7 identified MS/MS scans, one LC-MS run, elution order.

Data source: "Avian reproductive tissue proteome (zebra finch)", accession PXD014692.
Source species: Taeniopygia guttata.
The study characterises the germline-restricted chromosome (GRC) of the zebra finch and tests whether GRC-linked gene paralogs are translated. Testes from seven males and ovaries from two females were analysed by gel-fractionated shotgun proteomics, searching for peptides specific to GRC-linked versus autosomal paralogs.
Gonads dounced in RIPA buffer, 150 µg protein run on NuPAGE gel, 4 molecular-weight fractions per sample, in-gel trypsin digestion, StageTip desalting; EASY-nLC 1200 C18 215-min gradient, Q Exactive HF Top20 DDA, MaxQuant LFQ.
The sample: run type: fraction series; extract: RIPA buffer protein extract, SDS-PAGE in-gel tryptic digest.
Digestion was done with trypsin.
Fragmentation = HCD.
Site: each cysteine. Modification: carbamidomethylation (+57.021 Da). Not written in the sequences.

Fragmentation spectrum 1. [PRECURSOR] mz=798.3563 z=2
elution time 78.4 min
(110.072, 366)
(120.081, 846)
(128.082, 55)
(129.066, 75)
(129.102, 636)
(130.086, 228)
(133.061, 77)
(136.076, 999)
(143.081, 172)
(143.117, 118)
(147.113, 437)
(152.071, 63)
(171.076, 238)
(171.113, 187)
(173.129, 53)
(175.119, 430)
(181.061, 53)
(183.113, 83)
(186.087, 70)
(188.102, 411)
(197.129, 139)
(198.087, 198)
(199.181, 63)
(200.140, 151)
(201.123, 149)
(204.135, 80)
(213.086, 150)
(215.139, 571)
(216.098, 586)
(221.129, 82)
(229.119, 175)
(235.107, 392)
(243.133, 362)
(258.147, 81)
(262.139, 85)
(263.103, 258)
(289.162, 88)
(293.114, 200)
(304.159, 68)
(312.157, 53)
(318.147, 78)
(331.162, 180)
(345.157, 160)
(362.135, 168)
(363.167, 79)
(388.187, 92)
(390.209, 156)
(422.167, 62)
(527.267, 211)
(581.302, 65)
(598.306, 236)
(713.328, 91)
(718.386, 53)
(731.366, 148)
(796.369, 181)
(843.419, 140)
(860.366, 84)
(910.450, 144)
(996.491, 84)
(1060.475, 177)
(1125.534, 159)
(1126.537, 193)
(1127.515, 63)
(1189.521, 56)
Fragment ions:
y(1) +R 175.119
y(2) +N 289.162
y(3) +T 390.209
y(4) +H 527.267
y(5) +A 598.306
y(6) +D 713.328
y(7) +M[Oxidation] 860.366
y(9) +SL 1060.475
y(10) +E 1189.521
b(2) +EL 243.133
y(7)-CH4SO 796.369
y(7)-NH3^2 422.167
b(3)-H2O 388.187
a(2) 215.139
H immonium 110.072
Y immonium 136.076
Interpretation: ELYESLM[Oxidation]DAHTNR selected as M+1 (0.90)
Matched intensity: 33%
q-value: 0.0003

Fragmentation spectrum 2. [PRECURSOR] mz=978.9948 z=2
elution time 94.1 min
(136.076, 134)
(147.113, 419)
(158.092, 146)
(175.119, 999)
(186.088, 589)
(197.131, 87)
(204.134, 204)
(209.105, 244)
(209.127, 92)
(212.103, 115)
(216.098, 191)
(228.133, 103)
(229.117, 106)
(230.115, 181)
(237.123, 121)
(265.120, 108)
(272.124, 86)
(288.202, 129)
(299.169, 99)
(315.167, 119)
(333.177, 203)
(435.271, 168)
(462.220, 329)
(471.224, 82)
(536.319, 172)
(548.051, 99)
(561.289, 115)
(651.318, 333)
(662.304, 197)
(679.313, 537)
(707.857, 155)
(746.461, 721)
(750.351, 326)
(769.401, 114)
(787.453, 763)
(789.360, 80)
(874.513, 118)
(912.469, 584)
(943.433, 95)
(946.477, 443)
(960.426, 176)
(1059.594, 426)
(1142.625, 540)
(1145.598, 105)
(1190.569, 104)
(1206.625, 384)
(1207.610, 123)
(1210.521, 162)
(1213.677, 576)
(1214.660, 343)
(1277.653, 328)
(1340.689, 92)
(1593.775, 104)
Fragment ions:
y(1) +R 175.119
y(2) +L 288.202
y(3) +F 435.271
y(4) +T 536.319
y(6) +PI 746.461
y(7) +Q 874.513
y(9) +GQ 1059.594
y(10) +M[Oxidation] 1206.625
y(11) +A 1277.653
y(12)^2 +H 707.857
b(2) +AN 186.088
b(3) +I 299.169
b(5) +GD 471.224
b(7) +AH 679.313
b(8) +A 750.351
b(12) 1210.521
y(10)-CH4SO 1142.625
a(2) 158.092
a(7) 651.318
internal-AH 209.105
internal-NI 228.133
Interpretation: ANIGDAHAM[Oxidation]GQQPITFLR selected as M+1 (0.99)
Matched intensity: 51%
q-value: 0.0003

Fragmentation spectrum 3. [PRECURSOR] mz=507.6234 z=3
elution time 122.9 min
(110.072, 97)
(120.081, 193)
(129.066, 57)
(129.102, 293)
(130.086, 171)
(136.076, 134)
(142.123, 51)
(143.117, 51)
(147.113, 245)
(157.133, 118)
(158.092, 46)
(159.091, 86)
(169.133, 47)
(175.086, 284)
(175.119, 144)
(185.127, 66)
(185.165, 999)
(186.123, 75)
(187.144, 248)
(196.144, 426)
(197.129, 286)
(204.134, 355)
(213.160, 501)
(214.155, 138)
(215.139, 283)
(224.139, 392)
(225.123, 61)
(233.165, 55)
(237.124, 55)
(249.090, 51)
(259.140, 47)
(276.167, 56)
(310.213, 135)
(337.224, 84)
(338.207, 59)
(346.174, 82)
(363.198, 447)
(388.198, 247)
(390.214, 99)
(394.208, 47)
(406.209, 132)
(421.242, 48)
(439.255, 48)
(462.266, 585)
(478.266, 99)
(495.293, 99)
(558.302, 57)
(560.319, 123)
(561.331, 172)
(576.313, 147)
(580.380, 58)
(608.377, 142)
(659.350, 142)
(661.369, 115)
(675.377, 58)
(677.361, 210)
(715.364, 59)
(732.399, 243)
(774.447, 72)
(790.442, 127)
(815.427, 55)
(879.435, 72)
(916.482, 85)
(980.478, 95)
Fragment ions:
y(1) +R 175.119
y(2) +T 276.167
y(3) +S 363.198
y(4) +V 462.266
y(5) +V 561.331
y(6) +N 675.377
y(7) +G 732.399
y(8) +M[Oxidation] 879.435
y(9) +T 980.478
b(2) +LV 213.160
y(1)-NH3 158.092
y(2)-NH3 259.140
y(3)-NH3 346.174
y(9)-CH4SO 916.482
a(2) 185.165
Interpretation: LVLTLTM[Oxidation]GNVVSTR selected as M+1 (0.99)
Matched intensity: 35%
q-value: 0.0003

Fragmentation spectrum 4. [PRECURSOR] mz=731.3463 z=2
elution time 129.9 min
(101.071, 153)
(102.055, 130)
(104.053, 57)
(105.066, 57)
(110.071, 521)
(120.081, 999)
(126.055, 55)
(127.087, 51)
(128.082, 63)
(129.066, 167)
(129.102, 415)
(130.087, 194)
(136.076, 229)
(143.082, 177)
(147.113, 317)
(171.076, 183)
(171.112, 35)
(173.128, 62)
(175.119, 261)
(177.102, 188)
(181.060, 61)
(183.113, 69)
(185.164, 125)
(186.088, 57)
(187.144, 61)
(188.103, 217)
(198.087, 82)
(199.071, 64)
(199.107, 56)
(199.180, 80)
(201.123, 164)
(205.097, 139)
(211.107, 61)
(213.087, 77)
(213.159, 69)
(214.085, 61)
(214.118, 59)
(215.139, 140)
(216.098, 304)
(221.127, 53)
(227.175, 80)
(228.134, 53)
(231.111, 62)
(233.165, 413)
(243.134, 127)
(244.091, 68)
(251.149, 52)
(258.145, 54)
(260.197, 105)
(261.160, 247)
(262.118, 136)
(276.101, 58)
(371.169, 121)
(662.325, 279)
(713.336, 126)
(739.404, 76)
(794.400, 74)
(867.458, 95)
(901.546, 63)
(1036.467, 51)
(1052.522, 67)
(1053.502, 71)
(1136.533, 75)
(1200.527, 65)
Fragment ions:
y(1) +K 147.113
y(2) +L 260.197
y(6) 794.400
y(8) +QM 1053.502
y(9) +M[Oxidation] 1200.527
b(2) +LF 261.160
y(1)-H2O 129.102
y(1)-NH3 130.087
y(8)-NH3 1036.467
y(9)-CH4SO 1136.533
a(2) 233.165
Q immonium 101.071
E immonium 102.055
M immonium 104.053
F immonium 120.081
Y immonium 136.076
Interpretation: LFM[Oxidation]QMNEQYLK selected as M+1 (0.95)
Matched intensity: 40%
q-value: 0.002

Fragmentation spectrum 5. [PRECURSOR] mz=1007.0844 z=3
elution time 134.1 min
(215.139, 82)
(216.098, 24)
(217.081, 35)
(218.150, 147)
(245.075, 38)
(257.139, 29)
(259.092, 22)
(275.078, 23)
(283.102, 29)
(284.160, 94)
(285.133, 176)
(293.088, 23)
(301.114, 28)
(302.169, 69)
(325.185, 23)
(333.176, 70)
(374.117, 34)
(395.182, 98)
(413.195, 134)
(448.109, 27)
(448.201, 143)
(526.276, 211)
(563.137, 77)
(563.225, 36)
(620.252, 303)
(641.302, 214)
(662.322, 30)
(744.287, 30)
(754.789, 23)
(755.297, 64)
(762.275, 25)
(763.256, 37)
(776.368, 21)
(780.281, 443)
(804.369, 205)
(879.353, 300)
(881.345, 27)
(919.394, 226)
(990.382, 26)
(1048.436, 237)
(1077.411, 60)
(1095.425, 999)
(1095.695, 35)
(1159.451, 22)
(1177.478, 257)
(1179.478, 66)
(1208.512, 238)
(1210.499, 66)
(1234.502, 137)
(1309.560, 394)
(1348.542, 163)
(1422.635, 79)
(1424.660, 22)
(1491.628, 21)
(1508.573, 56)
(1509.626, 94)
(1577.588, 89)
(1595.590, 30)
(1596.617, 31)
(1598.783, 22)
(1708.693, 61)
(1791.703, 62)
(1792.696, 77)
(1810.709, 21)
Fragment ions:
y(2) +AK 218.150
y(3) +D 333.176
y(4) +D 448.201
y(5) +D 563.225
y(6) +G 620.252
y(7) +C 780.281
y(8) +V 879.353
y(10) +SE 1095.425
y(11) +I 1208.512
y(12) +T 1309.560
y(13) +L 1422.635
b(2) +HF 285.133
b(3) +Q 413.195
b(4) +I 526.276
b(5) +D 641.302
b(6) +Y 804.369
b(7) +D 919.394
b(8) +E 1048.436
b(9) +E 1177.478
b(10) +G 1234.502
b(11) +N 1348.542
b(12) +C 1508.573
b(12)^2 754.789
b(13) +S 1595.590
b(14) +L 1708.693
y(7)-H2O 762.275
y(7)-NH3 763.256
y(9)-H2O 990.382
y(10)-H2O 1077.411
b(3)-H2O 395.182
b(13)-H2O 1577.588
b(15)-H2O 1791.703
b(15)-NH3 1792.696
a(2) 257.139
a(6) 776.368
internal-LT 215.139
internal-SE 217.081
internal-DE 245.075
internal-EE 259.092
internal-NC 275.078
internal-EGN-H2O 283.102
internal-SLT-H2O 284.160
internal-EGN 301.114
internal-SLT 302.169
internal-DEE 374.117
b(12)^2 iso1 755.297
Interpretation: HFQIDYDEEGNCSLTISEVCGDDDAK selected as M+2 (0.99)
Matched intensity: 91%
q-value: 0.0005

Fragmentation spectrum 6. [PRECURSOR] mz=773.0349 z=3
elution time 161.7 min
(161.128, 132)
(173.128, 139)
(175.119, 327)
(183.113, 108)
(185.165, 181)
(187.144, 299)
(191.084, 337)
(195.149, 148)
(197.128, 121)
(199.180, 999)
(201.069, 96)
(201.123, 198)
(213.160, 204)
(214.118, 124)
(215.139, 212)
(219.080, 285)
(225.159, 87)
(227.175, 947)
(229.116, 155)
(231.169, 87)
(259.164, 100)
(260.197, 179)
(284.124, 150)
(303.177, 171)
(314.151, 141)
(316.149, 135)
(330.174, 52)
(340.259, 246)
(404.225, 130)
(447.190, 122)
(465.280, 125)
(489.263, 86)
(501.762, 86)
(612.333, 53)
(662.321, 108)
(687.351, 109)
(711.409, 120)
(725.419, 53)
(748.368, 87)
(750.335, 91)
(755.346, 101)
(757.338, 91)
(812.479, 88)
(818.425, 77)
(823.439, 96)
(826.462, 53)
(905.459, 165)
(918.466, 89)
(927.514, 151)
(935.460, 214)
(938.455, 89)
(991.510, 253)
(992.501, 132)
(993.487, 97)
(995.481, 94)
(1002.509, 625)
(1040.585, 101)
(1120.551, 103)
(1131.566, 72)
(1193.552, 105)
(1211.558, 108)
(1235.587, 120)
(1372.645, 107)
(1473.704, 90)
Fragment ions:
y(2) +LK 260.197
y(6) 748.368
y(8) +GL 918.466
y(10) +TT 1120.551
y(11) +D 1235.587
y(12) +H 1372.645
y(13) +T 1473.704
y(17)^2 935.460
b(2) +MS 219.080
b(4) +LD 447.190
y(9)-NH3 1002.509
y(9)-NH3^2 501.762
b(2)-H2O 201.069
b(3)-H2O 314.151
a(2) 191.084
internal-DPA 284.124
internal-SLD 316.149
Interpretation: MSLDPADLTHDTTGLTEEELK selected as M+1 (0.90)
Matched intensity: 28%
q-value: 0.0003

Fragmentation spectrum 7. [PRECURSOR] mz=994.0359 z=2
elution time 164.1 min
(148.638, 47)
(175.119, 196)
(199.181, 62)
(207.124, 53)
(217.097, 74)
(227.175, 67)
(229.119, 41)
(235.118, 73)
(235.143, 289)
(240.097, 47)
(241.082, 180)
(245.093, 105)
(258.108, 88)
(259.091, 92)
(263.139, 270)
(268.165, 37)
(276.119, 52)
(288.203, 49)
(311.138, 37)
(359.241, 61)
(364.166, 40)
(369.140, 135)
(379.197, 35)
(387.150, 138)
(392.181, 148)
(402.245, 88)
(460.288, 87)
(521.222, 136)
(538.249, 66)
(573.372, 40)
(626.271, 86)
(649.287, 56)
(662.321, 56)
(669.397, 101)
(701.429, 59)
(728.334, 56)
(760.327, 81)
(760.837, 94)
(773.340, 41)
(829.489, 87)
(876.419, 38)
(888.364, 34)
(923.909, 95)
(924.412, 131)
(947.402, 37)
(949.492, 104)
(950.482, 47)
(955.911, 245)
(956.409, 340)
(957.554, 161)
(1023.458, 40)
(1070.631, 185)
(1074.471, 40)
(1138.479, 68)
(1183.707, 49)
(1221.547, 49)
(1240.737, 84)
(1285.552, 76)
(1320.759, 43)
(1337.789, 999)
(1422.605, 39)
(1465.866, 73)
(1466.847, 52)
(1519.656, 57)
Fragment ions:
y(1) +R 175.119
y(2) +L 288.203
y(3) +A 359.241
y(4) +T 460.288
y(5) +L 573.372
y(6) +Q 701.429
y(7) +Q 829.489
y(8) +Q 957.554
y(9) +L 1070.631
y(10) +L 1183.707
y(11) +G 1240.737
y(12) +P 1337.789
y(12)^2 669.397
b(2) +YV 263.139
b(3) +E 392.181
b(4) +E 521.222
b(5) +Q 649.287
y(12)-NH3 1320.759
a(2) 235.143
internal-LL-CO 199.181
internal-LL 227.175
internal-VE 229.119
internal-EQ-H2O 240.097
internal-EE-H2O 241.082
internal-EQ 258.108
internal-EE 259.091
internal-PGL 268.165
internal-EEQ-H2O 369.140
internal-EEQ 387.150
Interpretation: YVEEQPGLLQQQLTALR selected as M+1 (0.99)
Matched intensity: 60%
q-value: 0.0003